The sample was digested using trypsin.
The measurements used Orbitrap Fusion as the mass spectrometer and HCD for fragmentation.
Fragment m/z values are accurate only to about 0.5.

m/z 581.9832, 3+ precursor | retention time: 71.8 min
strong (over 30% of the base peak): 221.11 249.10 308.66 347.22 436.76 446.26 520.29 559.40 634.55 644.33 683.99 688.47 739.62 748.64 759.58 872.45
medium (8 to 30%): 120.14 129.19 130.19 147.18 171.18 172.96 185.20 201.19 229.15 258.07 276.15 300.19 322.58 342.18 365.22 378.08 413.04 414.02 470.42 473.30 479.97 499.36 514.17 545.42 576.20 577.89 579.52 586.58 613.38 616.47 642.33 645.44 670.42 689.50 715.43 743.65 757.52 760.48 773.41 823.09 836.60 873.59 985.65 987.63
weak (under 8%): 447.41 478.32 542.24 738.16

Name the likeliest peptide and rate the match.
VC[Carbamidomethyl]REVIDLAEIVAEK 0.99

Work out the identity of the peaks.
- 147.18: y1+
- 276.15: y2+
- 347.22: y3+
- 436.76: y8++ or b7++
- 446.26: y4+
- 447.41: y4+ isotope
- 545.42: b4+
- 559.40: y5+
- 576.20: parent-H2O+++
- 644.33: b5+
- 645.44: b5+ isotope
- 670.42: y6-H2O+
- 688.47: y6+
- 689.50: y6+ isotope
- 757.52: b6+
- 759.58: y7+
- 760.48: y7+ isotope
- 823.09: y14++
- 872.45: b7+ or y8+
- 985.65: b8+
- 987.63: y9+

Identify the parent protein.
Methenyltetrahydrofolate cyclohydrolase (BK022_03810, A0A1S1P9A3), residues 124 to 138; number of other genes with the same peptide: 2.

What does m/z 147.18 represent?
m/z 147.18 is identified as y1+, representing the last residue (K), charge 1+.